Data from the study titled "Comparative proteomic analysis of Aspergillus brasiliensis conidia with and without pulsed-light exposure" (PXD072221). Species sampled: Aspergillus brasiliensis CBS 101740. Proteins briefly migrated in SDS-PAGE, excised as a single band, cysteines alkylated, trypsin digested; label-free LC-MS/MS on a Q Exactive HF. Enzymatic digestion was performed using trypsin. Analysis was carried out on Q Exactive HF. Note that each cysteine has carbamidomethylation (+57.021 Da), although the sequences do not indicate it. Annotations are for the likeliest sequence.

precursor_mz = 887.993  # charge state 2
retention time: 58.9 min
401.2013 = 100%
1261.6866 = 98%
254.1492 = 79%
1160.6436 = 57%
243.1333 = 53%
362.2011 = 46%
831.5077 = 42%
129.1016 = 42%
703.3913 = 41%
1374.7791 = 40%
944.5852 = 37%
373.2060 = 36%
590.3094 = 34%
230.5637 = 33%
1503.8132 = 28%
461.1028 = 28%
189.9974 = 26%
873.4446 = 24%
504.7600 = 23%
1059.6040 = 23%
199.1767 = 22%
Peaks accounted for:
mz,ion
362.2011,y4
590.3094,y6
703.3913,y7
944.5852,y9
1059.6040,y10
1160.6436,y11
1261.6866,y12
1374.7791,y13
1503.8132,y14
401.2013,b4
129.1016,y1-18
254.1492,b3-18
373.2060,a4
243.1333,internal IE
Best match: GTIEITTDLKLVEAGSK
ID confidence: 99%
Mods: none
Elemental formula: C77H135N19O28
Calculated monoisotopic mass: 1773.9724 Da
Explained intensity: 78%
Precursor neutral mass: 1773.971 Da
Order taken from the database: G1-I3, L9-K10, V12-E13, A14-K17